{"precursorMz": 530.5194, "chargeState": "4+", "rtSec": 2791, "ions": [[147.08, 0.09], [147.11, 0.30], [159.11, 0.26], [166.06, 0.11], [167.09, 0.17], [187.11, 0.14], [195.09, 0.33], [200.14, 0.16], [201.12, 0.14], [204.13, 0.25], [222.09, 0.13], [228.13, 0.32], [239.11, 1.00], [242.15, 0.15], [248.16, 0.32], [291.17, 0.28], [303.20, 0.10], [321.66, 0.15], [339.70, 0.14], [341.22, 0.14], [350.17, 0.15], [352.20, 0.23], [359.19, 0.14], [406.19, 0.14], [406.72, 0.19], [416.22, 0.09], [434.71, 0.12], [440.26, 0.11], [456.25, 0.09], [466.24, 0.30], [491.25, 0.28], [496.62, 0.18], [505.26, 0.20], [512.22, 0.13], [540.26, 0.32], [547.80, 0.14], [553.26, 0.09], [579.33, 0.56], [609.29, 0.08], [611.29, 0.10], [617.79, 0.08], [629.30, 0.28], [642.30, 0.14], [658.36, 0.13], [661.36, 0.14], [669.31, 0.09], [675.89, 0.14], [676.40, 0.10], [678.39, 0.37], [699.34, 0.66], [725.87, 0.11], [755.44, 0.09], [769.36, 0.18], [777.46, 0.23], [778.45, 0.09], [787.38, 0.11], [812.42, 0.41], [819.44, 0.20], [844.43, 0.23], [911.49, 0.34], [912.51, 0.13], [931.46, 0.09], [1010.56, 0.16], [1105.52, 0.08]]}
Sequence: LSAKEDSIHILNEEYETK
P(correct): 99%
Mods: none; Bonds covered: 9 of 17; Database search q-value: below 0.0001; Protein: Golgin subfamily A member 4 (GOLGA4, Q13439); Position in protein: 931-948; Species: Homo sapiens; Residues whose order the peaks leave open: L1-S2, A3-I8, L11-N12, Y15-E16
Ions assigned: y1 = 147.11; b2 = 201.12; y2 = 248.16; int. ILN = 341.22; y3-H2O = 359.19; b9 2+ = 491.25; y4 = 540.26; b10 2+ = 547.80; y10-H2O 2+ = 629.30; b12 2+ = 661.36; y5 = 669.31; b13 2+ = 725.87; y13-NH3 2+ = 787.38; b8 = 844.43
Probable second peptide in the scan: HTFSGVASVESSSGEAFHVGK (4+, m/z 530.76): y2 = 204.13; b2 = 239.11; y3 = 303.20; y4 = 440.26; y6 = 658.36; y9 = 931.46

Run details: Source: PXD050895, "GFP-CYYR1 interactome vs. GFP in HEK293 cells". The biological source of the sample is Homo sapiens. Recorded for this sample: strain: HEK293; material: cell lysate; extract: GFP-Trap affinity pull-down. Cleaved with trypsin. How were the spectra acquired? On Q Exactive HF-X, using HCD.